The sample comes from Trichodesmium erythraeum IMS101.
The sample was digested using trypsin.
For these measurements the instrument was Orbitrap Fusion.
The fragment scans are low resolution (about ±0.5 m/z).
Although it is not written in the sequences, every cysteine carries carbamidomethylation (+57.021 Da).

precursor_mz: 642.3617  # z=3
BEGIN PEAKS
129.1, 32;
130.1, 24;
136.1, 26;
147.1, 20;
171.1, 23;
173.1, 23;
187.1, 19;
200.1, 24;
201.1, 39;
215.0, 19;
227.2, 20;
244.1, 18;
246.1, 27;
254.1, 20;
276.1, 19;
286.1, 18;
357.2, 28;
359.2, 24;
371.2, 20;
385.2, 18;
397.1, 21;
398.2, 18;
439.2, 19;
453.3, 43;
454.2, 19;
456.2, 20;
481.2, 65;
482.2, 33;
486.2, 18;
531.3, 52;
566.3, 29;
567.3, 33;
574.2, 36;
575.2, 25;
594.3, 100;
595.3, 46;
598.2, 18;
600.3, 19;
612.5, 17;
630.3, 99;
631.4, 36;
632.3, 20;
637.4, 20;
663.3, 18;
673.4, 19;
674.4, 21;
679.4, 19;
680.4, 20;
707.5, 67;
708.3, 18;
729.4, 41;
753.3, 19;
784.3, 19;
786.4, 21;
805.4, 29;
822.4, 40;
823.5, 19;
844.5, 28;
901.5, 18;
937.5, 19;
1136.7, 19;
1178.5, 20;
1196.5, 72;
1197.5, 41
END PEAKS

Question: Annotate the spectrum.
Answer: 147.1 y(1) +K; 246.1 y(2) +V; 359.2 y(3) +L; 531.3 y(5) +AT; 630.3 y(6) +V; 729.4 y(7) +V; 844.5 y(8) +D; 254.1 b(2) +RP; 481.2 b(4) +NI; 594.3 b(5) +I; 707.5 b(6) +I; 822.4 b(7) +D; 937.5 b(8) +D; 1196.5 b(11) +GSD; 784.3 b(15)++; 805.4 b(7)-NH3; 1178.5 b(11)-H2O; 129.1 a(1); 566.3 a(5); 679.4 a(6); 595.3 b(5) 13C; 631.4 y(6) 13C; 708.3 b(6) 13C; 823.5 b(7) 13C; 1197.5 b(11) 13C

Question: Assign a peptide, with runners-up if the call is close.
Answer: RPNIIIDDGSDVVATLVK
Confidence in the match: 0.99
Next best: none in contention

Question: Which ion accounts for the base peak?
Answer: m/z 594.3 = b(5); the first 5 residues (RPNII), charge 1+.